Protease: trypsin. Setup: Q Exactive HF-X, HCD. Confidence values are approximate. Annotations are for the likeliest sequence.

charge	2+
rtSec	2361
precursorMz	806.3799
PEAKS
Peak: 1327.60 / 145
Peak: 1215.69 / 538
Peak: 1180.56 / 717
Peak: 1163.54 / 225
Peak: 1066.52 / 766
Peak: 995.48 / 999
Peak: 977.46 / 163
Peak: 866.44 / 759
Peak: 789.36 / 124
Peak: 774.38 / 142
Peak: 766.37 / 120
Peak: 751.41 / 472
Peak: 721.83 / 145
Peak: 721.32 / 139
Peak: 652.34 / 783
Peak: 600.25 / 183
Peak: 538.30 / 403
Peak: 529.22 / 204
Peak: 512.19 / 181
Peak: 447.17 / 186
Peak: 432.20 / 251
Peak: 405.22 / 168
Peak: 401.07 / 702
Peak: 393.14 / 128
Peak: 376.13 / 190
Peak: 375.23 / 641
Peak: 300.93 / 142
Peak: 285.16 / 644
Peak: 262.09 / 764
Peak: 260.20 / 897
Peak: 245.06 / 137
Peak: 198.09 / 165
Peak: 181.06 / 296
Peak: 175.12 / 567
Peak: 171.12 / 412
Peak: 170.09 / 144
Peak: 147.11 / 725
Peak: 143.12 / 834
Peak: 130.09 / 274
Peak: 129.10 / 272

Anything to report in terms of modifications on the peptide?
Yes. Modification entry: oxidation on M4.

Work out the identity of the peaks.
147.11: y1+, 260.20: y2+, 375.23: y3+, 538.30: y4+, 652.34: y5+, 751.41: y6+, 866.44: y7+, 995.48: y8+, 1066.52: y9+, 1180.56: y10+, 1327.60: y11+, 721.32: y12++, 171.12: b2+, 285.16: b3+, 432.20: b4+, 129.10: y1-H2O+, 130.09: y1-NH3+, 977.46: y8-H2O+, 1163.54: y10-NH3+, 529.22: b5-NH3+, 600.25: b6-NH3+, 143.12: a2+, 774.38: prec-CH4SO++, 262.09: NM[+15.9949] internal, 376.13: NM[+15.9949]N internal, 393.14: NYD internal, 447.17: NM[+15.9949]NA internal

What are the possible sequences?
#1 GINM[+15.9949]NAEDVNYDIK, 99%

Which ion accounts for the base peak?
Identity of m/z 995.48: y8+ - the last 8 residues (EDVNYDIK), charge 1+.

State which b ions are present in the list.
b2, b3 and b4.

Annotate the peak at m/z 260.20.
The ion observed at m/z 260.20 is y2+. It represents the last 2 residues (IK), charge 1+.

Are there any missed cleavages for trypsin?
It has none.